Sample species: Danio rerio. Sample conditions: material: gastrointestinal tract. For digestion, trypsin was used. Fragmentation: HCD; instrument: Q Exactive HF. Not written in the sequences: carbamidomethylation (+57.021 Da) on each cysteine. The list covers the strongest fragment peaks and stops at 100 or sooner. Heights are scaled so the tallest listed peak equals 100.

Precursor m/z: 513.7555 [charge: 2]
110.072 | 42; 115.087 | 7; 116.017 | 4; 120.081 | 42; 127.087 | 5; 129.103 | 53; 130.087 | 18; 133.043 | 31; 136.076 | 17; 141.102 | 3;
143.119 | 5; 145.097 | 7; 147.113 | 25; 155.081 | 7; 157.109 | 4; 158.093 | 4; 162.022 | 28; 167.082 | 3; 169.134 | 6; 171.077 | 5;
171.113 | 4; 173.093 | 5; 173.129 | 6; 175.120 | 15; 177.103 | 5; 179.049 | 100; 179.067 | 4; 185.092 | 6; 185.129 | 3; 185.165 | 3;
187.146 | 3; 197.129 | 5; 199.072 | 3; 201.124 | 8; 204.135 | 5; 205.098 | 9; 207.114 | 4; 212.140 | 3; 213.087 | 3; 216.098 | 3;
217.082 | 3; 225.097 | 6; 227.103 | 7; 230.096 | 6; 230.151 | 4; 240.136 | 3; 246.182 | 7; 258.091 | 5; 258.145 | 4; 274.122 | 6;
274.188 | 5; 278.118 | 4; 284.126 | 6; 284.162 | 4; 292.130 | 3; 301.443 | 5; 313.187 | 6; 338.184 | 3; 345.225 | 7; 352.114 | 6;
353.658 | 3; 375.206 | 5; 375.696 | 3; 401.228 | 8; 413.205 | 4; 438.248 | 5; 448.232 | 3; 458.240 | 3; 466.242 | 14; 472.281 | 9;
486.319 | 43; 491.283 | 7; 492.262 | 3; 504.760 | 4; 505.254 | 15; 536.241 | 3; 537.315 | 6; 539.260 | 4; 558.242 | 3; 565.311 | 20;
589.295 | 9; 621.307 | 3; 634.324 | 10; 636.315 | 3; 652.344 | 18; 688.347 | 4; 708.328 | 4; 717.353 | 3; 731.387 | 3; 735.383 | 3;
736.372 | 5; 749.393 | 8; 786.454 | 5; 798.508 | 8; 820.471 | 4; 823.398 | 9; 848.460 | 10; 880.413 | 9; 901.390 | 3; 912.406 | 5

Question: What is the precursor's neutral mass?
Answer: The neutral mass is 1025.496 Da, from (m/z − 1.00728) × 2.

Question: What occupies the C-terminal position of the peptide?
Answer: C = cysteine.

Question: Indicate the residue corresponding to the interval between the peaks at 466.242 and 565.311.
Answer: The distance between the peaks is 99.069, which fits the residue mass of valine (V), 99.068.

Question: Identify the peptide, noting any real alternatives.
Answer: INTHVSPVC
Estimated confidence: confident, 98%

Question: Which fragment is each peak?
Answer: 179.049 y1, 278.118 y2, 466.242 b4, 565.311 b5, 652.344 b6, 749.393 b7, 848.460 b8, 448.232 b4-18, 731.387 b7-18, 438.248 a4, 537.315 a5, 820.471 a8, 284.162 internal VSP, 338.184 internal THV, 110.072 immonium H, 133.043 immonium C(cam)

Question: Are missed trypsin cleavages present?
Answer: The peptide contains none.